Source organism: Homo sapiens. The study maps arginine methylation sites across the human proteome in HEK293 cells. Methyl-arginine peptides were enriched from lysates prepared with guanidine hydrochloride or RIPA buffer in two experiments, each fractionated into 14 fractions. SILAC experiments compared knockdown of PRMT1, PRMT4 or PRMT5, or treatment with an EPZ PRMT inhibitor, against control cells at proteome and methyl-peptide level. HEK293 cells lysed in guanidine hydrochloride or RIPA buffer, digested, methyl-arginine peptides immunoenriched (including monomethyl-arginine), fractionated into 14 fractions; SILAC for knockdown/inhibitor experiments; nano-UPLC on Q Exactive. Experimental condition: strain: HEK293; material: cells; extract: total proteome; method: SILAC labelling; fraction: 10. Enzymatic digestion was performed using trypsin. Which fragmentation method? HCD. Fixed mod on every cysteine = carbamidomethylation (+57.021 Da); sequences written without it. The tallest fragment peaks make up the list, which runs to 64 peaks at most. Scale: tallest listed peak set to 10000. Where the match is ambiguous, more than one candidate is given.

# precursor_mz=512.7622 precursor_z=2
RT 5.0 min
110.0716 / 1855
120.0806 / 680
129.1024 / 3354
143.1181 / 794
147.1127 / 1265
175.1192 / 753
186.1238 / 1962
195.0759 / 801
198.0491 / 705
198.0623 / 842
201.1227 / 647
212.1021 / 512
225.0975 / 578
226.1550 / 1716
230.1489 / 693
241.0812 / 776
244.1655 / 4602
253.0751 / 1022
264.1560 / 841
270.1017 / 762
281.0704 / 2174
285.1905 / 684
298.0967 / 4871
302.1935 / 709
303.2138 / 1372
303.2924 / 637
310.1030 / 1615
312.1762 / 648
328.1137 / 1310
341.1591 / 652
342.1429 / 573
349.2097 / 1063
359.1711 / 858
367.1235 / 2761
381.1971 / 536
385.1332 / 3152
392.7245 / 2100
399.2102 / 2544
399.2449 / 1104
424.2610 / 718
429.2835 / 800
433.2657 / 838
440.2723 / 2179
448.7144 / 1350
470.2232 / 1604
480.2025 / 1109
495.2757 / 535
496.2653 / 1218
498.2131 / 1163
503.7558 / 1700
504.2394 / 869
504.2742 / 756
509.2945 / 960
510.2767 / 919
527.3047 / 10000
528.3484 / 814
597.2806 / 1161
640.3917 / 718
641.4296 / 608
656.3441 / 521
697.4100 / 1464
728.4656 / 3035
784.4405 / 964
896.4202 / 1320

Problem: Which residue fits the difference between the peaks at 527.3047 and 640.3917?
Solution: The match is leucine or isoleucine (L/I): gap 113.0870, residue mass 113.0841.

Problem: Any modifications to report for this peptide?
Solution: Yes, namely cyclisation to pyroglutamate on the N-terminus.

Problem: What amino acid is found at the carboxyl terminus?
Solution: K, that is, lysine.

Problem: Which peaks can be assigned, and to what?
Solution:
| m/z | ion |
|---|---|
| 110.07 | immonium H |
| 129.10 | y1-H2O |
| 147.11 | y1 |
| 201.12 | internal-IS |
| 225.10 | internal-SH |
| 241.08 | b2 |
| 264.16 | y4 2+ |
| 303.21 | y2 |
| 310.10 | b3-H2O |
| 328.11 | b3 |
| 349.21 | y6 2+ |
| 367.12 | b4-H2O |
| 381.20 | internal-SHR |
| 385.13 | b4 |
| 392.72 | y7 2+ |
| 440.27 | y3 |
| 503.76 | parent-H2O 2+ |
| 509.29 | y4-H2O |
| 510.28 | y4-NH3 |
| 527.30 | y4 |
| 640.39 | y5 |
| 697.41 | y6 |
| 784.44 | y7 |

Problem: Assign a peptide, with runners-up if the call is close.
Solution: (pyro)-QESGISHRK [very high]

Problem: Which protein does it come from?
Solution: Regulator of nonsense transcripts 3B (UPF3B, Q9BZI7), residues 470 to 478.

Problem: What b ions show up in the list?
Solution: b2, b3 and b4.

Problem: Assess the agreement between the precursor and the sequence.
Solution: Calc. m/z 512.7622, error +0.1 ppm.